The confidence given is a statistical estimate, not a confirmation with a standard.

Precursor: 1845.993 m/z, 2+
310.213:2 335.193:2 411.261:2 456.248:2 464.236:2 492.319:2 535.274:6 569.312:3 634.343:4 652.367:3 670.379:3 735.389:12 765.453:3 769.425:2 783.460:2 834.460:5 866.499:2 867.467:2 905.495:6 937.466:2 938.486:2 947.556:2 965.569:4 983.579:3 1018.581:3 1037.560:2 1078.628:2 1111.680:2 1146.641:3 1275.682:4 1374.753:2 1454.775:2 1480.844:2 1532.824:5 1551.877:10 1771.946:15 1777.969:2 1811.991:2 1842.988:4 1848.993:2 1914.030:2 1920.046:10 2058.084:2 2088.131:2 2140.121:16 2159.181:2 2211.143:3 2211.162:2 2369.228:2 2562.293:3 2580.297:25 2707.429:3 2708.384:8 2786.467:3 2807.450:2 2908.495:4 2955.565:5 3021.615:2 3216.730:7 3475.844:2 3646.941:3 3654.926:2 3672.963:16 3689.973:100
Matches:
1. ITTGTPVITVKPNSAAPEAAPAAGTVEQLAVTVAETSK (confident)
Mods: none
Molecular formula: C161H272N42O56
Bonds covered: 23 of 37
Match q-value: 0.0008
Protein's organism: Streptomyces rimosus
Measured neutral mass: 3689.971 Da
Order taken from the database: I1-V7, T9-V10, P12-N13, S14-A15, P17-E18, P21-A22, G24-T25, T36-K38
Ions assigned: 310.213: internal-PVI, 335.193: y3, 411.261: internal-TPVI, 456.248: b5-H2O, 464.236: y4, 535.274: y5, 634.343: y6, 652.367: b7-H2O, 670.379: b7, 735.389: y7, 765.453: b8-H2O, 783.460: b8, 834.460: y8, 866.499: b9-H2O, 905.495: y9, 965.569: b10-H2O, 983.579: b10, 1018.581: y10, 1111.680: b11, 1146.641: y11, 1275.682: y12, 1374.753: y13, 1454.775: y30²⁺, 1480.844: b15, 1532.824: y15, 1551.877: b16, 1771.946: y18, 1777.969: b18, 1842.988: y19, 1848.993: b19, 1914.030: y20, 1920.046: b20, 2088.131: b22, 2140.121: y22, 2159.181: b23, 2211.143: y23, 2369.228: y25, 2562.293: y27-H2O, 2580.297: y27, 3021.615: y31

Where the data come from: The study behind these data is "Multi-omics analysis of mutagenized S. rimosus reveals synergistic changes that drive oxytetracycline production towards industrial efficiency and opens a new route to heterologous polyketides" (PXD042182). The sample is from Streptomyces rimosus subsp. rimosus. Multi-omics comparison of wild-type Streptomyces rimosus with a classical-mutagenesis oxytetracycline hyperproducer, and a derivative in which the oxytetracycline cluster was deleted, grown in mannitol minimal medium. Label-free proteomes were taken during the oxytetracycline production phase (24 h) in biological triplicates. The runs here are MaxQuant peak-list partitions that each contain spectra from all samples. Sample conditions: material: cells. The peptides result from digestion with trypsin. Mass spectrometer used: Q Exactive HF. The peak lists were processed by MaxQuant, which moves fragments of known charge to their 1+ m/z.